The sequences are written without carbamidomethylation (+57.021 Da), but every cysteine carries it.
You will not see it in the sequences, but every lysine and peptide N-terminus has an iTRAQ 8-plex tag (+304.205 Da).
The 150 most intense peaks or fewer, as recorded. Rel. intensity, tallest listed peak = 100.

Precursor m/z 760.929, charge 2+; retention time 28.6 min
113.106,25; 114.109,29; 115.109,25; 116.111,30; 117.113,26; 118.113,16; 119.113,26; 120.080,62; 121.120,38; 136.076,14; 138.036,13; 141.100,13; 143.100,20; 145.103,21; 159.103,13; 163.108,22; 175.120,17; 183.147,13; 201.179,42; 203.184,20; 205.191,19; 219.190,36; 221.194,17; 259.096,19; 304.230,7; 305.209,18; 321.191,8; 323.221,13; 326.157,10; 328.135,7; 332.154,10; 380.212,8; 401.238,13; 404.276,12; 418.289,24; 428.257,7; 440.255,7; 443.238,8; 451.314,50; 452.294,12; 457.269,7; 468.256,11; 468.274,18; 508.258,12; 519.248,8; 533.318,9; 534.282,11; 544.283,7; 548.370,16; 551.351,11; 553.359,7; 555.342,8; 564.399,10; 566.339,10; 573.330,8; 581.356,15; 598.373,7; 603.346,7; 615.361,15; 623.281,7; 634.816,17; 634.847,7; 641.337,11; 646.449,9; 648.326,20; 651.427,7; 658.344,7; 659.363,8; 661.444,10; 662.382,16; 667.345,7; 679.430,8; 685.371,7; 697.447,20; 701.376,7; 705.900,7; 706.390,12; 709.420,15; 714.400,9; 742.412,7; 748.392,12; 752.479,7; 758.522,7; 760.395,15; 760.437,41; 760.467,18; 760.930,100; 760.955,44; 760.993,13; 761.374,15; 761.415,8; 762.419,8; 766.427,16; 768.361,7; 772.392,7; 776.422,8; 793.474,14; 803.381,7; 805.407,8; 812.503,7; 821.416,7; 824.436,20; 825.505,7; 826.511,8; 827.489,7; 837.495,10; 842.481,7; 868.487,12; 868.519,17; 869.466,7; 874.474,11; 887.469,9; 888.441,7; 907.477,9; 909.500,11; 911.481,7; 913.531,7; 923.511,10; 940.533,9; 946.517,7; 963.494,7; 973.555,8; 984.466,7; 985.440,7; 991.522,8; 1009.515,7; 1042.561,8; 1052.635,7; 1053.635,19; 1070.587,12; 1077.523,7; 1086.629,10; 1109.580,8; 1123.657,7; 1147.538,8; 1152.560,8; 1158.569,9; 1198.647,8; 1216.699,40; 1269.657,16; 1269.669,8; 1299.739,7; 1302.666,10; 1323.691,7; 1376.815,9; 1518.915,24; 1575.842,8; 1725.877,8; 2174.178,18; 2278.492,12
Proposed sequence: YLQDVFK
Confidence in the match: almost certain, 99%
Mods: only the fixed ones
Monoisotopic mass: 1519.8860 Da
Explained intensity: 22%
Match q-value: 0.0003
Order taken from the database: none
Matched peaks: 451.314 y1, 121.120 reporter ion, 116.111 reporter ion, 114.109 reporter ion, 119.113 reporter ion, 117.113 reporter ion, 113.106 reporter ion, 115.109 reporter ion, 824.436 b4, 697.447 y3, 1053.635 y6, 305.209 whole tag, 468.274 b1, 118.113 reporter ion, 709.420 b3, 581.356 b2, 136.076 immonium Y, 1070.587 b6, 923.511 b5, 940.533 y5, 553.359 a2, 598.373 y2

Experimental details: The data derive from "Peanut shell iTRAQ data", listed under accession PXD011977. The specimen is from Arachis hypogaea. The sample: run type: fraction series; material: shell; extract: high-pH reversed-phase peptide fraction; itraq channels: mixed treatment conditions. Enzymatic digestion was performed using trypsin. The spectra were recorded on TripleTOF 5600.